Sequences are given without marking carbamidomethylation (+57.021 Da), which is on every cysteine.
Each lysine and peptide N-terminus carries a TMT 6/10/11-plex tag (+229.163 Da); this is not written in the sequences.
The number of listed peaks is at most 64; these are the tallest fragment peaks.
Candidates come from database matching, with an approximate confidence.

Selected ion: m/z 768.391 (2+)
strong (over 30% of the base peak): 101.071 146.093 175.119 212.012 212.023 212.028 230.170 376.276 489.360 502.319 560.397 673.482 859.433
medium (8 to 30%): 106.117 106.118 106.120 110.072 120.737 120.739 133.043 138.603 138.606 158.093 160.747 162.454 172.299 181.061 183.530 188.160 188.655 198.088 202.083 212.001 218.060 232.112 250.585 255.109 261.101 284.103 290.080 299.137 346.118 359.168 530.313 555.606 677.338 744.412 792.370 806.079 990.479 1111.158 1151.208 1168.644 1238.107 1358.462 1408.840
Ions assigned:
  230.170 whole tag
  175.119 y1
  859.433 b6
  502.319 a3
  530.313 b3
  359.168 y3-NH3
  158.093 y1-NH3
  677.338 y6
  990.479 b7
  744.412 b5
  792.370 y7
Best hit: SNVVDDMVASNR [strong]
Theoretical neutral mass: 1534.7612 Da; Explained intensity: 24%; Cleavages seen: 5 of 11; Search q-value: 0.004

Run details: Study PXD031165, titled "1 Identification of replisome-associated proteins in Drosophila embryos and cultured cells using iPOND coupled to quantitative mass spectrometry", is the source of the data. The sample originates from Drosophila melanogaster. Protein digestion was performed with trypsin. Fragmented using HCD.